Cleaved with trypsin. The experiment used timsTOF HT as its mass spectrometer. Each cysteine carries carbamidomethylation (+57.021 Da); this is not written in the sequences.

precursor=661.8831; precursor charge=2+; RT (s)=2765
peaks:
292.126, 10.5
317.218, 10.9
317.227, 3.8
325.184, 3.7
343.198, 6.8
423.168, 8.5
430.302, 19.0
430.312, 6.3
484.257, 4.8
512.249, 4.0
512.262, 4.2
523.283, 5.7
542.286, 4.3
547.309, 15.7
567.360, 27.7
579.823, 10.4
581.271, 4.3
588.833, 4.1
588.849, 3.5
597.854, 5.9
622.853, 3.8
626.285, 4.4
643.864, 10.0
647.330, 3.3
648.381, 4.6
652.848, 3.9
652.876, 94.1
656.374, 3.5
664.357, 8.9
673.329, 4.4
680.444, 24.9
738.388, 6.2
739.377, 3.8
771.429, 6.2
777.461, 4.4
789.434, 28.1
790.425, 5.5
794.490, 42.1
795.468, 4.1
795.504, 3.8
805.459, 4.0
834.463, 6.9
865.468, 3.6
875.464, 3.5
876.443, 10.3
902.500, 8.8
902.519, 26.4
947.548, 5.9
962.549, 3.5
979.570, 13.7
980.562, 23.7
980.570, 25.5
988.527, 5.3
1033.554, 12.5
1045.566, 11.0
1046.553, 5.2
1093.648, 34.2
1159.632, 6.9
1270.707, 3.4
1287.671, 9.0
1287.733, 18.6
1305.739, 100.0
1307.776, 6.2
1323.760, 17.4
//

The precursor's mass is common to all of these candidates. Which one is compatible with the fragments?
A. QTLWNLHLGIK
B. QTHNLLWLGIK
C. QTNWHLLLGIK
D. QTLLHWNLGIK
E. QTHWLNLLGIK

Option A, QTLWNLHLGIK.

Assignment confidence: very strong
Annotation: 317.218 is y(3); 325.184 is b(3)-H2O; 343.198 is b(3); 430.302 is y(4); 512.249 is b(4)-NH3; 523.283 is b(9)-H2O++; 567.360 is y(5); 579.823 is b(10)-H2O++; 588.833 is b(10)++; 588.849 is y(10)-H2O++; 597.854 is y(10)++; 626.285 is b(5)-NH3; 652.876 is prec-H2O++; 680.444 is y(6); 738.388 is b(6)-H2O; 739.377 is b(6)-NH3; 777.461 is y(7)-NH3; 794.490 is y(7); 875.464 is b(7)-H2O; 876.443 is b(7)-NH3; 980.570 is y(8); 988.527 is b(8)-H2O; 1045.566 is b(9)-H2O; 1046.553 is b(9)-NH3; 1093.648 is y(9); 1159.632 is b(10)-NH3
Apparently also in the isolation window: GAYMIEIGEITK (2+, m/z 662.85): 423.168 is b(4); 547.309 is y(5); 789.434 is y(7); 902.519 is y(8); 1033.554 is y(9)